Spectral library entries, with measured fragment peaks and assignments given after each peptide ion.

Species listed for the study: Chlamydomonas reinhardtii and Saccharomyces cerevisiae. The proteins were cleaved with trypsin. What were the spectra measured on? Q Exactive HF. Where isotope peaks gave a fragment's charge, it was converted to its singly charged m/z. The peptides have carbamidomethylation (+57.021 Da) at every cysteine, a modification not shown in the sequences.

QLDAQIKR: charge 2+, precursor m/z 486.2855
m/z = 70.066 | h = 15
m/z = 72.081 | h = 26
m/z = 74.061 | h = 7
m/z = 84.045 | h = 16 | ion = imm(Q-NH3)
m/z = 84.081 | h = 42 | ion = imm(K-NH3)
m/z = 85.011 | h = 9
m/z = 86.097 | h = 48 | ion = imm(L/I)
m/z = 88.040 | h = 7 | ion = imm(D)
m/z = 101.071 | h = 22 | ion = a1
m/z = 102.055 | h = 9
m/z = 103.022 | h = 7
m/z = 103.039 | h = 38
m/z = 110.072 | h = 54
m/z = 112.087 | h = 7 | ion = imm(R-NH3)
m/z = 120.081 | h = 12
m/z = 122.081 | h = 28
m/z = 129.055 | h = 8
m/z = 129.066 | h = 10
m/z = 129.102 | h = 63
m/z = 130.087 | h = 22
m/z = 136.076 | h = 25
m/z = 144.081 | h = 22
m/z = 146.060 | h = 7
m/z = 147.113 | h = 34
m/z = 152.071 | h = 8
m/z = 158.093 | h = 11 | ion = y1-NH3
m/z = 159.078 | h = 7
m/z = 173.129 | h = 6
m/z = 175.119 | h = 90 | ion = y1
m/z = 178.053 | h = 9
m/z = 181.109 | h = 10
m/z = 187.144 | h = 9
m/z = 196.145 | h = 36
m/z = 197.129 | h = 54
m/z = 201.123 | h = 6
m/z = 209.104 | h = 25
m/z = 210.026 | h = 7
m/z = 214.155 | h = 37 | ion = a2
m/z = 224.021 | h = 7
m/z = 224.140 | h = 17 | ion = b2-H2O
m/z = 225.124 | h = 20 | ion = b2-NH3
m/z = 239.103 | h = 7
m/z = 241.107 | h = 11
m/z = 242.149 | h = 9 | ion = b2
m/z = 264.169 | h = 6 | ion = y4-NH3^2+
m/z = 302.160 | h = 26
m/z = 303.213 | h = 23 | ion = y2
m/z = 308.201 | h = 15 | ion = y5^2+
m/z = 339.167 | h = 6 | ion = b3-H2O
m/z = 340.152 | h = 27 | ion = b3-NH3
m/z = 379.255 | h = 8
m/z = 383.193 | h = 7
m/z = 393.186 | h = 16
m/z = 411.188 | h = 8 | ion = b4-NH3
m/z = 416.297 | h = 25 | ion = y3
m/z = 477.280 | h = 78 | ion = prec-H2O^2+
m/z = 536.261 | h = 19
m/z = 538.264 | h = 7 | ion = b5-H2O
m/z = 544.357 | h = 27 | ion = y4
m/z = 615.391 | h = 33 | ion = y5
m/z = 713.385 | h = 7
m/z = 730.422 | h = 100 | ion = y6
m/z = 766.420 | h = 10
m/z = 954.543 | h = 89
Confidence: 99%

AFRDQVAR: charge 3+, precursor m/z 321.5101
m/z = 70.066 | h = 37
m/z = 72.081 | h = 43 | ion = imm(V)
m/z = 84.045 | h = 15 | ion = imm(Q-NH3)
m/z = 84.081 | h = 60
m/z = 85.011 | h = 10
m/z = 85.077 | h = 6
m/z = 86.097 | h = 63
m/z = 88.040 | h = 6 | ion = imm(D)
m/z = 92.017 | h = 10
m/z = 102.056 | h = 8
m/z = 103.039 | h = 9
m/z = 110.072 | h = 16
m/z = 112.087 | h = 16 | ion = imm(R-NH3)
m/z = 113.060 | h = 9
m/z = 115.021 | h = 9
m/z = 115.087 | h = 6
m/z = 116.071 | h = 7
m/z = 119.082 | h = 6
m/z = 120.081 | h = 73 | ion = imm(F)
m/z = 122.081 | h = 9
m/z = 128.082 | h = 7
m/z = 129.055 | h = 8
m/z = 129.065 | h = 6
m/z = 129.102 | h = 62
m/z = 130.086 | h = 14
m/z = 134.993 | h = 8
m/z = 136.076 | h = 14
m/z = 143.118 | h = 10
m/z = 147.113 | h = 27
m/z = 150.988 | h = 10
m/z = 155.070 | h = 9
m/z = 158.093 | h = 18 | ion = y1-NH3
m/z = 160.043 | h = 13
m/z = 169.086 | h = 6
m/z = 175.119 | h = 58 | ion = y1
m/z = 187.096 | h = 59
m/z = 191.118 | h = 24 | ion = a2
m/z = 199.096 | h = 7
m/z = 225.467 | h = 11
m/z = 229.107 | h = 8
m/z = 229.130 | h = 15 | ion = y2-NH3
m/z = 230.125 | h = 10
m/z = 231.108 | h = 6
m/z = 244.131 | h = 6
m/z = 244.166 | h = 10
m/z = 246.156 | h = 65 | ion = y2
m/z = 261.133 | h = 8
m/z = 262.152 | h = 7
m/z = 284.173 | h = 7
m/z = 287.149 | h = 9
m/z = 291.132 | h = 6
m/z = 345.225 | h = 22 | ion = y3
m/z = 364.198 | h = 11 | ion = y6-NH3^2+
m/z = 386.203 | h = 11
m/z = 412.293 | h = 7
m/z = 419.206 | h = 12 | ion = internal FRD
m/z = 456.258 | h = 13 | ion = y4-NH3
m/z = 473.283 | h = 9 | ion = y4
m/z = 588.313 | h = 8 | ion = y5
m/z = 618.303 | h = 8 | ion = b5
m/z = 641.289 | h = 30
m/z = 744.409 | h = 49 | ion = y6
m/z = 874.453 | h = 32 | ion = y7-NH3
m/z = 891.478 | h = 100 | ion = y7
Confidence: 99%

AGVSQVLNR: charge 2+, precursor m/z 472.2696
m/z = 70.066 | h = 7
m/z = 72.081 | h = 100 | ion = imm(V)
m/z = 74.061 | h = 4
m/z = 84.081 | h = 8
m/z = 86.097 | h = 51 | ion = imm(L/I)
m/z = 101.071 | h = 7 | ion = a2
m/z = 102.056 | h = 3
m/z = 103.039 | h = 11
m/z = 104.053 | h = 4
m/z = 105.066 | h = 4
m/z = 110.072 | h = 3
m/z = 112.087 | h = 3 | ion = imm(R-NH3)
m/z = 117.055 | h = 3
m/z = 129.055 | h = 4
m/z = 129.066 | h = 9 | ion = b2
m/z = 129.102 | h = 34 | ion = internal GV-CO
m/z = 130.087 | h = 9
m/z = 136.076 | h = 5
m/z = 147.113 | h = 37
m/z = 157.098 | h = 5 | ion = internal GV
m/z = 159.113 | h = 4 | ion = internal VS-CO
m/z = 171.114 | h = 3
m/z = 173.128 | h = 4
m/z = 175.119 | h = 21 | ion = y1
m/z = 178.054 | h = 3
m/z = 183.113 | h = 9
m/z = 185.165 | h = 16 | ion = internal VL-CO
m/z = 187.110 | h = 8 | ion = internal VS
m/z = 187.144 | h = 12
m/z = 199.180 | h = 8
m/z = 200.104 | h = 3
m/z = 200.139 | h = 6 | ion = a3
m/z = 201.125 | h = 3
m/z = 213.160 | h = 70 | ion = internal VL
m/z = 215.138 | h = 5
m/z = 216.098 | h = 21 | ion = internal SQ
m/z = 223.551 | h = 6
m/z = 227.176 | h = 5
m/z = 228.134 | h = 19 | ion = b3
m/z = 234.023 | h = 9
m/z = 242.188 | h = 11
m/z = 244.131 | h = 5 | ion = internal GVS
m/z = 260.197 | h = 75
m/z = 272.135 | h = 6 | ion = y2-NH3
m/z = 274.054 | h = 8
m/z = 275.056 | h = 9
m/z = 289.162 | h = 19 | ion = y2
m/z = 297.157 | h = 8 | ion = b4-H2O
m/z = 315.166 | h = 15 | ion = b4
m/z = 326.244 | h = 7
m/z = 350.194 | h = 4 | ion = y6-NH3^2+
m/z = 358.709 | h = 3 | ion = y6^2+
m/z = 373.281 | h = 12
m/z = 385.220 | h = 4 | ion = y3-NH3
m/z = 402.246 | h = 40 | ion = y3
m/z = 501.315 | h = 47 | ion = y4
m/z = 611.365 | h = 8
m/z = 612.347 | h = 7 | ion = y5-NH3
m/z = 629.373 | h = 27 | ion = y5
m/z = 698.396 | h = 3 | ion = y6-H2O
m/z = 699.377 | h = 7 | ion = y6-NH3
m/z = 716.405 | h = 86 | ion = y6
m/z = 815.477 | h = 3 | ion = y7
m/z = 829.478 | h = 9
Confidence: 99%